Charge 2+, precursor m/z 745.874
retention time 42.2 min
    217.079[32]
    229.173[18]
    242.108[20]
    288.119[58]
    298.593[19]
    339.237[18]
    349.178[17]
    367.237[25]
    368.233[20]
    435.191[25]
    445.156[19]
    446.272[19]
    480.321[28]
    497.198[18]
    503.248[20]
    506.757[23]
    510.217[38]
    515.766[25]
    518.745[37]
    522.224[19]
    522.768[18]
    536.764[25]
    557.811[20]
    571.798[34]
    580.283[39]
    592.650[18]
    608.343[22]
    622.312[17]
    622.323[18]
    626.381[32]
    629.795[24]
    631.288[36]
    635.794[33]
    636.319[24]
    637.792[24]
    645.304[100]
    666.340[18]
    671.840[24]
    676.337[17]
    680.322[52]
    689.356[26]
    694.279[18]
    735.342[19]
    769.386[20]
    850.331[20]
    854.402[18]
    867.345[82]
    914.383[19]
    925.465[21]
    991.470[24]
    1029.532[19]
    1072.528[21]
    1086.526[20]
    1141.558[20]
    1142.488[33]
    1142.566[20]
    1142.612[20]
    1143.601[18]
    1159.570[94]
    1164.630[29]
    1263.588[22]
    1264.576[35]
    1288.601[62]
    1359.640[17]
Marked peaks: 1263.588 y12, 608.343 b6, 925.465 b9, 1072.528 b10, 536.764 b10²⁺, 1159.570 b11, 580.283 b11²⁺, 1288.601 b12, 1359.640 b13, 680.322 b13²⁺, 1141.558 b11-H2O, 635.794 b12-H2O²⁺, 288.119 internal SEA, 510.217 internal PAPDE, 1142.566 b11-H2O 13C
Best match: VKPAPDETSFSEAL
Confidence: firm
Formula: C66H103N15O24
Calculated monoisotopic mass: 1489.7300 Da
Intensity explained: 31%
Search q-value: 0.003
Protein match: Interleukin enhancer-binding factor 2 (ILF2, Q12905)
Residues: 44-57
Taxon: Homo sapiens
Precursor neutral mass: 1489.733 Da
Order taken from the database: V1-K2, P3-D6, E7-S9

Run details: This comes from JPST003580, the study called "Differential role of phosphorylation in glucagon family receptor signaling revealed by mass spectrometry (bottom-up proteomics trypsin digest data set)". Organism: Homo sapiens. FreeStyle 293-F lysates; anti-FLAG (or streptavidin) enrichment on AssayMap Bravo; reduction, alkylation, trypsin/Lys-C digest; nanoElute C18 80 min gradient on timsTOF Pro, DDA-PASEF and DIA-PASEF; Mascot search and Skyline quantification. Conditions of this sample: strain: FreeStyle 293-F; material: cells; treatment: glucagon (1-29); dose: 1 µM; time: 10 min. Digestion was done with trypsin.